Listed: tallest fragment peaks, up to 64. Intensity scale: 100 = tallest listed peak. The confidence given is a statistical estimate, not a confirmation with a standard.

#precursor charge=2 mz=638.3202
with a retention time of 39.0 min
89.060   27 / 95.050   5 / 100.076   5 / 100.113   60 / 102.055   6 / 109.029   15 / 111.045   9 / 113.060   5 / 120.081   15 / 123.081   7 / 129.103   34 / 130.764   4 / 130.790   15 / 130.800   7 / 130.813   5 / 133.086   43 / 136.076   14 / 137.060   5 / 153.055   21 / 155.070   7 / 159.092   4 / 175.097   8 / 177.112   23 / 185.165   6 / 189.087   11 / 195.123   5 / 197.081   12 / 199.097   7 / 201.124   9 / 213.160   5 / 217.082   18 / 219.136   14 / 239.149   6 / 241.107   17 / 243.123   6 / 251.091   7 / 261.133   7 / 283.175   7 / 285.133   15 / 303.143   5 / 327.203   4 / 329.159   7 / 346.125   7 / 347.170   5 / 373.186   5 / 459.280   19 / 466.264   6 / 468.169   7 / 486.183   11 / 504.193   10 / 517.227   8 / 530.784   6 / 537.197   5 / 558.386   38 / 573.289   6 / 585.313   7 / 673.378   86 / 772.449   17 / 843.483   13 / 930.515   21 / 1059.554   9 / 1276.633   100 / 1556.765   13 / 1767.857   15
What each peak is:
102.055: imm. E
159.092: imm. W
189.087: a2
217.082: b2
346.125: b3
486.183: b5-18
504.193: b5
673.378: y5
772.449: y6
843.483: y7
930.515: y8
1059.554: y9
Rank 1: SEESAVPKRSW (99%)
Modifications: none
Theoretical neutral mass: 1274.6255 Da
Explained intensity: 23%
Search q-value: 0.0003
Taxon: Homo sapiens
Neutral mass: 1274.626 Da
Order taken from the database: S1-E2, P7-W11

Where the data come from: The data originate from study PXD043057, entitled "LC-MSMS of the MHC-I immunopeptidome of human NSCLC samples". Sample from Homo sapiens. Recorded for this sample: material: lung tumor tissue; clinical group: non-small cell lung carcinoma; extract: MHC class I immunoprecipitation (W6/32), eluted peptides. No protease step here; the peptides were measured undigested. Which instrument? orbitrap.